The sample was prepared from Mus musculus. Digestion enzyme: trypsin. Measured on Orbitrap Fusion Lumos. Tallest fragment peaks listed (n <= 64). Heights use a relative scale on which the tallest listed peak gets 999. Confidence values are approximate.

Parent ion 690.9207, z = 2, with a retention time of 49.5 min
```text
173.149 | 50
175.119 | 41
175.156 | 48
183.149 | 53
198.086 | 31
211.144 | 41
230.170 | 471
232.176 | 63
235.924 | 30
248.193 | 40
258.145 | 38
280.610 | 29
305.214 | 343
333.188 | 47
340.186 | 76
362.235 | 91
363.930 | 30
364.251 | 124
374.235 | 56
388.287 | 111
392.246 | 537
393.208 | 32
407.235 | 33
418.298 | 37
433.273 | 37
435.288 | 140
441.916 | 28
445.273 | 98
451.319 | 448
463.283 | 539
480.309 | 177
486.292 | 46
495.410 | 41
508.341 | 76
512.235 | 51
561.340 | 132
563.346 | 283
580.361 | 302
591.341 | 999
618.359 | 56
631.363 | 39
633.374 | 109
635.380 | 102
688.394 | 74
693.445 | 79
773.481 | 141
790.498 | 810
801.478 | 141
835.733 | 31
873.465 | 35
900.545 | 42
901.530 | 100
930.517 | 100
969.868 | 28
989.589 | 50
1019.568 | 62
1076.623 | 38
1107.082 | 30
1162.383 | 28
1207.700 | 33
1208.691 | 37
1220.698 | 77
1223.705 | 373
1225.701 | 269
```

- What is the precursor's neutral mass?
  It is 1379.827 Da, since (m/z − 1.00728) × 2 gives that value.

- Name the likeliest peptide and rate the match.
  {"[+304.2071]-SAQPIEK[+304.2071]": "99%"}

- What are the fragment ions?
  591.341 -> b3 | 790.498 -> y4 | 463.283 -> b2 | 392.246 -> b1 | 451.319 -> y1 | 305.214 -> intact tag | 580.361 -> y2 | 563.346 -> a3 | 773.481 -> a5 | 801.478 -> b5 | 435.288 -> a2 | 364.251 -> a1 | 901.530 -> y5-NH3 | 930.517 -> b6 | 445.273 -> b2-H2O | 693.445 -> y3 | 340.186 -> PIE internal | 688.394 -> b4 | 183.149 -> PI-CO internal | 989.589 -> y6 | 486.292 -> y6-H2O 2+ | 900.545 -> y5-H2O | 211.144 -> PI internal

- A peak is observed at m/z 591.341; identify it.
  m/z 591.341 is due to b3, that is, the first 3 residues (SAQ), charge 1+.

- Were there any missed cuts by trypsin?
  Count: 0.